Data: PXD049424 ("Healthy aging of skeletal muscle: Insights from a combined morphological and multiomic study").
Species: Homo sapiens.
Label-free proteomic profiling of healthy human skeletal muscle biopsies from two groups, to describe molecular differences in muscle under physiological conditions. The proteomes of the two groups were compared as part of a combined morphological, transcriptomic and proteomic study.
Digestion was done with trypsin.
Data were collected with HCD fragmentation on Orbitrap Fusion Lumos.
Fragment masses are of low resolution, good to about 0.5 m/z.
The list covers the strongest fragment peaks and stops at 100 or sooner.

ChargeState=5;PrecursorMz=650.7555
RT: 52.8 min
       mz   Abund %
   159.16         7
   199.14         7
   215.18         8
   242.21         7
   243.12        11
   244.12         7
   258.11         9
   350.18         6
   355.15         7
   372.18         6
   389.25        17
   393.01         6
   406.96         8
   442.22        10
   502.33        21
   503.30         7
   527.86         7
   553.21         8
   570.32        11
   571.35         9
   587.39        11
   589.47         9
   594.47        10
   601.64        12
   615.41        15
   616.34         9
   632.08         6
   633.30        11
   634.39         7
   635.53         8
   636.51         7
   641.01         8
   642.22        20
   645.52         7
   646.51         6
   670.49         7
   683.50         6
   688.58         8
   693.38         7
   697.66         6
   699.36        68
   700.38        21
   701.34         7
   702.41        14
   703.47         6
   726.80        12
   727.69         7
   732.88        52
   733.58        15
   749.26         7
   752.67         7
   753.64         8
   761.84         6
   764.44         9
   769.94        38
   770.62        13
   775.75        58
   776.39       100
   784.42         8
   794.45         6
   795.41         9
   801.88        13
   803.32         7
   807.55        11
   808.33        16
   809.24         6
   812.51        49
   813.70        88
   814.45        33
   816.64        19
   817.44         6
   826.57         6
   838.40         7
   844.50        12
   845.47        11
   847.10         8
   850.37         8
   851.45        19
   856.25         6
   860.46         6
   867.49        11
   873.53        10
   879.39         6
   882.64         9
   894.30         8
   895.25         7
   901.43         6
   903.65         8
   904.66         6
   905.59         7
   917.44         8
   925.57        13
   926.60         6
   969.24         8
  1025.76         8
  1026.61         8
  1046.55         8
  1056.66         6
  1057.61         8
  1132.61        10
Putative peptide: KLAEQELIETSERVQLLHSQNTSLINQK - high
Elemental formula: C139H237N41O48; Monoisotopic mass: 3248.7365 Da; Mass error: +1.4 ppm; Matched intensity: 43%; Bonds covered: 15 of 27; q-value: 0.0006; Observed mass: 3248.741 Da
Peak assignments: 242.21 [b2]; 350.18 [b6 2+]; 372.18 [y3-NH3]; 389.25 [y3]; 406.96 [b7 2+]; 442.22 [b4]; 502.33 [y4]; 503.30 [y4 13C]; 527.86 [b9 2+]; 570.32 [b5]; 615.41 [y5]; 635.53 [y11 2+]; 699.36 [b6]; 700.38 [b6 13C]; 702.41 [y6]; 703.47 [y6 13C]; 732.88 [y19 3+]; 764.44 [b13 2+]; 775.75 [y20 3+]; 794.45 [b7-H2O]; 795.41 [b7-NH3]; 812.51 [b7 or y14 2+]; 813.70 [y21 3+ or b14 2+]; 851.45 [y22 3+]; 917.44 [y8]; 925.57 [b8]; 926.60 [b8 13C]; 1026.61 [a9]; 1132.61 [y10]